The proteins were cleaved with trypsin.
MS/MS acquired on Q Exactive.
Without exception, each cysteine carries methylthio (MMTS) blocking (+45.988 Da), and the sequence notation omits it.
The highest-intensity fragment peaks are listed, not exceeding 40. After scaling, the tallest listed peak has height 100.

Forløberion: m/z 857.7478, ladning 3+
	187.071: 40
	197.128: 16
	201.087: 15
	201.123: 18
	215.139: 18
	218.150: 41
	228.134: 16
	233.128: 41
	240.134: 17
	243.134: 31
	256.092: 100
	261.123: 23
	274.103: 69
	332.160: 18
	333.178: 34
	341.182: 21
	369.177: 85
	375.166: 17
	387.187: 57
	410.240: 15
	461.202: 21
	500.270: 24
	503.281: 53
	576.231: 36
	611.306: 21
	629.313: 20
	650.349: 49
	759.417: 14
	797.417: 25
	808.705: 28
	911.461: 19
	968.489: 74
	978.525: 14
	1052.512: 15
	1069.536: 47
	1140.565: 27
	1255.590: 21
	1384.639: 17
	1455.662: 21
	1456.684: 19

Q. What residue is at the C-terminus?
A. Lysine (K)

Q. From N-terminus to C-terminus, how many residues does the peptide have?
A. Its length is 24 residues.

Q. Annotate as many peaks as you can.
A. [(187.071, "b2"), (201.087, "int(AE)"), (201.123, "y2-NH3"), (215.139, "int(IE-CO)"), (218.150, "y2"), (228.134, "int(IN)"), (233.128, "int(PY-CO)"), (243.134, "int(IE)"), (256.092, "b3-H2O"), (261.123, "int(PY)"), (274.103, "b3"), (332.160, "int(PYA)"), (333.178, "y3"), (369.177, "b4-H2O"), (375.166, "int(NPY)"), (387.187, "b4"), (461.202, "int(PYAE)"), (500.270, "b5"), (503.281, "y5"), (576.231, "int(PYAED)"), (611.306, "b6-H2O"), (629.313, "b6"), (650.349, "y6"), (797.417, "y7"), (911.461, "y8"), (968.489, "y9"), (1052.512, "y10-NH3"), (1069.536, "y10"), (1140.565, "y11"), (1255.590, "y12"), (1384.639, "y13"), (1455.662, "y14")]

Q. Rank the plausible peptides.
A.
* DASLIEINPYAEDATGNFFGLDAK: secure

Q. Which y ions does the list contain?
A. y2, y3, y5, y6, y7, y8, y9, y10, y11, y12, y13 and y14.

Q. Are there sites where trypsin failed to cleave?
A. Zero.

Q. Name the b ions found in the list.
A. b2, b3, b4, b5 and b6.